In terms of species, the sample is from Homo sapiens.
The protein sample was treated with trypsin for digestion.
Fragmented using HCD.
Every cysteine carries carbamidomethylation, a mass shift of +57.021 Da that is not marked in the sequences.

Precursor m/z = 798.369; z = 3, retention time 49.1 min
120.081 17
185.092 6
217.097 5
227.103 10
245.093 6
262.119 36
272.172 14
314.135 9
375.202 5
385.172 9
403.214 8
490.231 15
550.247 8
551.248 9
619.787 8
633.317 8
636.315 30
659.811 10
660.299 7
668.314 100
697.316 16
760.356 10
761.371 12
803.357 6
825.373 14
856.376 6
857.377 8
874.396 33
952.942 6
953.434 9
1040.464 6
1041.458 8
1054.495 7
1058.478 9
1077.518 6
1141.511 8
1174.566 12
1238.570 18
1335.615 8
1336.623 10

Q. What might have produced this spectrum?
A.
  FNLDPESAPSPPSTQQFM(ox)MPR: 0.90
  FNLDPESAPSPPSTQQFMM(ox)PR: 0.05
Localization is not certain.

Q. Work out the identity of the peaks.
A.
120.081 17 F immonium
185.092 6 internal PS
217.097 5 unassigned
227.103 10 internal PE
245.093 6 b2-NH3
262.119 36 b2
272.172 14 y2
314.135 9 internal PES
375.202 5 b3
385.172 9 internal PESA
403.214 8 y3
490.231 15 b4
550.247 8 y4
551.248 9 unassigned
619.787 8 y10++
633.317 8 y5-CH4SO
636.315 30 y11-CH4SO++
659.811 10 unassigned
660.299 7 unassigned
668.314 100 y11++
697.316 16 y5
760.356 10 y13++
761.371 12 unassigned
803.357 6 b7
825.373 14 y6
856.376 6 b8-H2O
857.377 8 unassigned
874.396 33 b8
952.942 6 unassigned
953.434 9 y7
1040.464 6 b10-H2O
1041.458 8 b10-NH3
1054.495 7 unassigned
1058.478 9 b10
1077.518 6 y9-CH4SO
1141.511 8 y9
1174.566 12 y10-CH4SO
1238.570 18 y10
1335.615 8 y11
1336.623 10 y11 iso1

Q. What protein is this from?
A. Protein FAM13C (FAM13C, Q8NE31), residues 250 to 270.